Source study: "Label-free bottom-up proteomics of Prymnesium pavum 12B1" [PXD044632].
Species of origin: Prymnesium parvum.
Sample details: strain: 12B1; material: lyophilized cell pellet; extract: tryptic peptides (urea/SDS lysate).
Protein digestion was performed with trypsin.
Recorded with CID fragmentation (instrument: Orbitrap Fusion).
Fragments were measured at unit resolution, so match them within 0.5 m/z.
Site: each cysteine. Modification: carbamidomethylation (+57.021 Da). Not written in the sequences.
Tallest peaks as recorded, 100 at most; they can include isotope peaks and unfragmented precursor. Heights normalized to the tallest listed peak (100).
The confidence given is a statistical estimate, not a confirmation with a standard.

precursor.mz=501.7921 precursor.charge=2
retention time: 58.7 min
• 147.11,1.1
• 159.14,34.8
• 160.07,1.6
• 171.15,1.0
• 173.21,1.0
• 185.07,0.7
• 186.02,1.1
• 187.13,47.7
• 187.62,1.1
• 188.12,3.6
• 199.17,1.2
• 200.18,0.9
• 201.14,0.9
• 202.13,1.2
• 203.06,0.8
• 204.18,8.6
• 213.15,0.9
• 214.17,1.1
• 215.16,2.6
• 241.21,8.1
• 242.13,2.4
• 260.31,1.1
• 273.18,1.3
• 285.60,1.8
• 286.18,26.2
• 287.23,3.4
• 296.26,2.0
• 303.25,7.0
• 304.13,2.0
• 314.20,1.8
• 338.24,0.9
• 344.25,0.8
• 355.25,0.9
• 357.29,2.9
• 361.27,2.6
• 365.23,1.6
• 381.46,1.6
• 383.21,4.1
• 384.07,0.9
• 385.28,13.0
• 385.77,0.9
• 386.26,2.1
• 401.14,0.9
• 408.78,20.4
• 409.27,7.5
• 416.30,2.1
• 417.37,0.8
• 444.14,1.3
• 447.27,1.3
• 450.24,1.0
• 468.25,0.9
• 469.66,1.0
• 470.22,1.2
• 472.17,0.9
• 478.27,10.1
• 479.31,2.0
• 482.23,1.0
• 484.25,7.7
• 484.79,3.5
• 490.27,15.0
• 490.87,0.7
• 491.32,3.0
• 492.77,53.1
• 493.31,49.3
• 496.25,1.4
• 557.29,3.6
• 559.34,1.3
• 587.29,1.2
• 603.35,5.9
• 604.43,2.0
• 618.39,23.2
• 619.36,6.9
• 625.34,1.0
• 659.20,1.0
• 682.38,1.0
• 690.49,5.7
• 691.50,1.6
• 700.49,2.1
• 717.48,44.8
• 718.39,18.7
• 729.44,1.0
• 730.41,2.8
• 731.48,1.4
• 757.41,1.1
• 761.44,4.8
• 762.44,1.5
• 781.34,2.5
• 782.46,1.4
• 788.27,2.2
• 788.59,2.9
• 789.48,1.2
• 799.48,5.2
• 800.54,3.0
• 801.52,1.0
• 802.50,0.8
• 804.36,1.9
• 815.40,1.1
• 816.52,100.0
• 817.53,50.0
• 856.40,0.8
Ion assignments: y2 +GK at 204.18, y3 +V at 303.25, y4 +I at 416.30, y6 +DS at 618.39, y7 +V at 717.48, y8 +V at 816.52, y8++ at 408.78, b2 +SV at 187.13, b3 +V at 286.18, b4 +V at 385.28, a2 at 159.14, a4 at 357.29, prec-H2O++ at 492.77, y4 M+1 at 417.37, y6 M+1 at 619.36, y7 M+1 at 718.39, y8 M+1 at 817.53
Best hit: SVVVDSIVGK (confidence 99%)
PTMs: none
Elemental formula: C44H79N11O15
Theoretical neutral mass: 1001.5757 Da
Intensity explained: 66%
Bond coverage: 6 of 9
Organism: Prymnesium parvum
Measured neutral mass: 1001.570 Da